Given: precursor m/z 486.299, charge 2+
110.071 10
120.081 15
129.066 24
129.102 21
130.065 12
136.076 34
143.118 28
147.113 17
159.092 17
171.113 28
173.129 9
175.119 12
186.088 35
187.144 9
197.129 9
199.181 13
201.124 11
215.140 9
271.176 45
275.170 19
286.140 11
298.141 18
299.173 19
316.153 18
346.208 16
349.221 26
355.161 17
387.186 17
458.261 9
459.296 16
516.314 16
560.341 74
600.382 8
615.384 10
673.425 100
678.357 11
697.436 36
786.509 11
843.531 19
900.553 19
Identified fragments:
- b2, 129.066
- y1-H2O, 129.102
- internal GL-CO, 143.118
- y1, 147.113
- internal GL, 171.113
- b3, 186.088
- internal LT-CO, 187.144
- internal LT-H2O, 197.129
- y2-NH3, 201.124
- internal LT, 215.140
- a4, 271.176
- y3, 275.170
- b4, 299.173
- y4, 346.208
- y5, 459.296
- y6, 560.341
- y7, 673.425
- y8, 786.509
- y9, 843.531
- y10, 900.553
ID: AGGLLTLAGAK
Est. probability: 0.99
Modifications: none; Calculated monoisotopic mass: 970.5811 Da; Matched intensity: 62%; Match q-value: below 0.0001; Stretches of unproven order: G9-A10

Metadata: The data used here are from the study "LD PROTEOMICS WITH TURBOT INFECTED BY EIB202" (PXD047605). Material from Scophthalmus maximus was analysed. Digest: trypsin. Mass spectrometer: Q Exactive HF. Fragmentation method: HCD.